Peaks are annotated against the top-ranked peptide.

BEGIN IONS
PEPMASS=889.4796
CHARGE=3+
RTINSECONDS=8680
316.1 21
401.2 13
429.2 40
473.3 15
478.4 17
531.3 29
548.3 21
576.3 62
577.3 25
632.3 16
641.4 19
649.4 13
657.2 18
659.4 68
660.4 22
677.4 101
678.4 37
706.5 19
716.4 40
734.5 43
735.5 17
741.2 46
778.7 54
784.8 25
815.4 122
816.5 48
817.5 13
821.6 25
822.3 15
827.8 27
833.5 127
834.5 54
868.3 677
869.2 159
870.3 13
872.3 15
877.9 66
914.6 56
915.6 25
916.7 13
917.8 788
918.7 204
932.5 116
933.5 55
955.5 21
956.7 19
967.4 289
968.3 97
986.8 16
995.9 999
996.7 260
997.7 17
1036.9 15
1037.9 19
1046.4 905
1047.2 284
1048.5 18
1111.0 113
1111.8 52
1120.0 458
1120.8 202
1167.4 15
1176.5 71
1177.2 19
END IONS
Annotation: 955.5: y7, 868.3: y14++, 917.8: y15++, 967.4: y16++, 995.9: y17++, 1046.4: y18++, 1120.0: y19++, 1176.5: y20++, 316.1: b3, 429.2: b4, 576.3: b5, 677.4: b6, 734.5: b7, 833.5: b8, 932.5: b9, 1111.0: y19-H2O++, 659.4: b6-H2O, 716.4: b7-H2O, 815.4: b8-H2O, 914.6: b9-H2O, 548.3: a5, 577.3: b5 isotope, 660.4: b6-H2O isotope, 678.4: b6 isotope, 735.5: b7 isotope, 816.5: b8-H2O isotope, 834.5: b8 isotope, 915.6: b9-H2O isotope
Peptide: GEELFTGVVPILVELDGDVNGHK(tmt)
How sure: probable
Not ruled out: none
Mods: a TMT 6/10/11-plex tag on K23
Elemental formula: C117[13C]4H193N28[15N]O38
Monoisotopic mass: 2665.4166 Da
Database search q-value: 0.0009
Precursor neutral mass: 2665.417 Da
Residues the ladder does not order: G1-E3, P10-D16, G17-K23

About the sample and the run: Source organism: Homo sapiens. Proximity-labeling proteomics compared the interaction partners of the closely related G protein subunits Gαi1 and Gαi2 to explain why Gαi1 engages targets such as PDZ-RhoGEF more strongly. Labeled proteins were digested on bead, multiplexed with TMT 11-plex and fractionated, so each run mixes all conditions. Enzyme: trypsin. Setup: Orbitrap Fusion, CID. Fragment tolerance: 0.5 m/z.